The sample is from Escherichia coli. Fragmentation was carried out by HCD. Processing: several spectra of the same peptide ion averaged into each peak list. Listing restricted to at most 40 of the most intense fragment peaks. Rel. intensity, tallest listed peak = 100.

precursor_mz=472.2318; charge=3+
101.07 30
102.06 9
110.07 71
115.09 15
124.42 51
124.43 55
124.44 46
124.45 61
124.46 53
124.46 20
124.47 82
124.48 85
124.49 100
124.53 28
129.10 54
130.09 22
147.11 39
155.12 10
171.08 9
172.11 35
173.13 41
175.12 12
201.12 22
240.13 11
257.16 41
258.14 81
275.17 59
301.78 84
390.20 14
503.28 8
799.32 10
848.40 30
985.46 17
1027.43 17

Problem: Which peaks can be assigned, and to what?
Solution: 147.11 y1, 275.17 y2, 390.20 y3, 503.28 y4, 848.40 y7, 985.46 y8, 201.12 b2, 129.10 y1-H2O, 130.09 y1-NH3, 257.16 y2-H2O, 258.14 y2-NH3, 173.13 a2, 101.07 Q immonium, 102.06 E immonium, 110.07 H immonium

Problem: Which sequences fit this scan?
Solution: LSTQHSEEIDQK
Confidence in the match: secure

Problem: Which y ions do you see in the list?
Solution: y1, y2, y3, y4, y7 and y8.

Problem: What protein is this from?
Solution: S-adenosylmethionine synthase (metK, P0A817), residues 186 to 197.

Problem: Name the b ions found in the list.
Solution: b2.

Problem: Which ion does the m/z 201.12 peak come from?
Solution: For m/z 201.12, the assignment is b2: the first 2 residues (LS), charge 1+.